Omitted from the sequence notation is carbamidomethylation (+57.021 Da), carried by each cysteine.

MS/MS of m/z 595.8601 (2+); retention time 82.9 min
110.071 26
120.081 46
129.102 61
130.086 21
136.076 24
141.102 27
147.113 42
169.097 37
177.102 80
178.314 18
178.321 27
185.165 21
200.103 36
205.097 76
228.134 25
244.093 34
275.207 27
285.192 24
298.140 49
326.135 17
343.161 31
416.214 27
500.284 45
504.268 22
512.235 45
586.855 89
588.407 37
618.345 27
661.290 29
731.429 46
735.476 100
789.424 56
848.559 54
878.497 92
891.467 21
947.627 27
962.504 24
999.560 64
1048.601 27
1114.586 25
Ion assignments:
735.48: y6
586.86: p-H2O++
129.10: y1-H2O
848.56: y7
120.08: imm. F
147.11: y1
588.41: y5
244.09: b2
343.16: b3
947.63: y8
275.21: y2
130.09: y1-NH3
326.14: b3-NH3
First choice: QDVIFSLLKK, 99%
Modifications: none | Formula: C56H95N13O15 | Share of listed intensity explained: 37% | Cleavages seen: 6 of 9 | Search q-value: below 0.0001 | Precursor neutral mass: 1189.706 Da | Order not fixed by the main ion series: Q1-D2, S6-L8

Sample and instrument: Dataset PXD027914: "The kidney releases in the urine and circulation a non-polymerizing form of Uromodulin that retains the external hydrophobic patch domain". Sample conditions: organism: Homo sapiens; method: Orbitrap Fusion Lumos, trypsin digest, EThcD. Protease for the digest: trypsin. Peptides were fragmented with HCD.